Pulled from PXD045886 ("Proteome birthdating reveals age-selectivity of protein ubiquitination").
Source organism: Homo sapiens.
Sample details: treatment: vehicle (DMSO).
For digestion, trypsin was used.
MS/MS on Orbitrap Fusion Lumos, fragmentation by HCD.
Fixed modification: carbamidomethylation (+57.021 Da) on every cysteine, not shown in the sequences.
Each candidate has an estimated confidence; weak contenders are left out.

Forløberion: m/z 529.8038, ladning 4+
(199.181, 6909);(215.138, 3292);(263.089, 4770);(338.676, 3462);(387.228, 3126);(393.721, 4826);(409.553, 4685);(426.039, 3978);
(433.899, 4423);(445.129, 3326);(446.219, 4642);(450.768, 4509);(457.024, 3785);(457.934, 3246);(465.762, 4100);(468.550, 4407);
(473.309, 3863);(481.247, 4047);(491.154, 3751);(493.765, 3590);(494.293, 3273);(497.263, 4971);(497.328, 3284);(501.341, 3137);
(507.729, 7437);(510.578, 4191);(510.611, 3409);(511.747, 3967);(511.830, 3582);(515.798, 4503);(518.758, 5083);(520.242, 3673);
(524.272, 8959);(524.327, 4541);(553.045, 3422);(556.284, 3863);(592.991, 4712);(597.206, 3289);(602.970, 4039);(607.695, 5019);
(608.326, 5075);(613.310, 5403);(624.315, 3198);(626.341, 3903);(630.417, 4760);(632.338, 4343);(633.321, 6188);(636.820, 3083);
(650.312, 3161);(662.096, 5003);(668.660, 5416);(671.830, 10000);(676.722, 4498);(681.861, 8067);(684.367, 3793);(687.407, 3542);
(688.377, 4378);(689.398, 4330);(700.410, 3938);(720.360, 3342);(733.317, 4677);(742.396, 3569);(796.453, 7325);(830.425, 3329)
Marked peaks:
y14-18^2	830.425
Putative peptide: VLILNDNLISFLPDNIFR [0.25]
Observed mass: 2115.186 Da